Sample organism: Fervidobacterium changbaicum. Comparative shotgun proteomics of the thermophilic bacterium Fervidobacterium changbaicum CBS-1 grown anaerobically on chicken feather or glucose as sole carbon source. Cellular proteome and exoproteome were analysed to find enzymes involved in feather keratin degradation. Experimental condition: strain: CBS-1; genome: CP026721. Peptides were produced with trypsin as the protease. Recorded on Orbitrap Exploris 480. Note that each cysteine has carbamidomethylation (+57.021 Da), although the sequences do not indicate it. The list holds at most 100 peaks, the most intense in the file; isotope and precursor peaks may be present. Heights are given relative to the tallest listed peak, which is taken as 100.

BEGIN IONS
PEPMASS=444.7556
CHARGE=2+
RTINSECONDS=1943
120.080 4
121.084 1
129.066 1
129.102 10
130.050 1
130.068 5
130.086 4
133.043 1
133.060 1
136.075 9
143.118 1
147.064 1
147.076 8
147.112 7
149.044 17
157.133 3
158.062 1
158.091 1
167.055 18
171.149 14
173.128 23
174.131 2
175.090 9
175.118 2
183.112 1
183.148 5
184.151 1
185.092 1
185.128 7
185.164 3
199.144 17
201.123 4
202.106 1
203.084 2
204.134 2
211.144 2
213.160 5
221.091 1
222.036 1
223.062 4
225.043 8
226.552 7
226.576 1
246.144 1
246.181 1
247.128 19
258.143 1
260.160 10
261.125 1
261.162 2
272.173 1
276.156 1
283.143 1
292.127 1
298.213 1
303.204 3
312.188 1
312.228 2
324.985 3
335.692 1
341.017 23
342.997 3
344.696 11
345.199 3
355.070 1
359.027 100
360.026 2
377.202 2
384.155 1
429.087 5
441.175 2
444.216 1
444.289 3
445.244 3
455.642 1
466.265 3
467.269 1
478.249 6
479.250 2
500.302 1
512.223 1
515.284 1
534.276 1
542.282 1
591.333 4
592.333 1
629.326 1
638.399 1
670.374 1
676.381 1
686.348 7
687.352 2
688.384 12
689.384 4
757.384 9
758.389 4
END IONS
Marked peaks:
147.112 → y1
276.156 → y2
377.202 → y3
478.249 → y4
591.333 → y5
688.384 → y6
344.696 → y6 2+
201.123 → b2
129.102 → y1-H2O
130.086 → y1-NH3
258.143 → y2-H2O
670.374 → y6-H2O
335.692 → y6-H2O 2+
183.112 → b2-H2O
173.128 → a2
174.131 → a2 M+1
345.199 → y6 2+ M+1
479.250 → y4 M+1
592.333 → y5 M+1
689.384 → y6 M+1
Likeliest peptide: SLPLTTEK
Probability: 90%
Runners-up: none found
Modified residues: none
Chemical formula: C39H69N9O14
Theoretical neutral mass: 887.4964 Da
Bonds covered: 6 of 7
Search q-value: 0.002
Taxon: Fervidobacterium changbaicum